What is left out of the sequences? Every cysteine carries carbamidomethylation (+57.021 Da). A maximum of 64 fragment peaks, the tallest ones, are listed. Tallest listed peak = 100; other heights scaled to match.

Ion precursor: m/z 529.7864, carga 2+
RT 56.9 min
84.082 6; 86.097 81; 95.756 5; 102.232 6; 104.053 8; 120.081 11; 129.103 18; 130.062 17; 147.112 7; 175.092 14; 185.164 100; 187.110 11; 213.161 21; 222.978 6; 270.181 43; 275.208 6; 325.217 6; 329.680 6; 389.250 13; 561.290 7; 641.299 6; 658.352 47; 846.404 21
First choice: VIGMPGDTIR (very strong, 99%)
Modified residues: none
Theoretical neutral mass: 1057.5590 Da
Intensity explained: 74%
Observed mass: 1057.558 Da
Order not fixed by the main ion series: V1-I2, G6-D7, T8-R10
Peaks accounted for:
84.082 6 <unknown>; 86.097 81 <L/I immonium>; 95.756 5 <unknown>; 102.232 6 <unknown>; 104.053 8 <M immonium>; 120.081 11 <unknown>; 129.103 18 <unknown>; 130.062 17 <unknown>; 147.112 7 <unknown>; 175.092 14 <unknown>; 185.164 100 <a2>; 187.110 11 <unknown>; 213.161 21 <b2>; 222.978 6 <unknown>; 270.181 43 <b3>; 275.208 6 <unknown>; 325.217 6 <unknown>; 329.680 6 <y6++>; 389.250 13 <y3>; 561.290 7 <y5>; 641.299 6 <unknown>; 658.352 47 <y6>; 846.404 21 <y8>

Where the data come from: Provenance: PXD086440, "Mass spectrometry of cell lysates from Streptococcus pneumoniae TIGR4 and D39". The study's record names Streptococcus pneumoniae TIGR4 and Streptococcus pneumoniae D39. The digesting enzyme was trypsin. The data come from Q Exactive HF.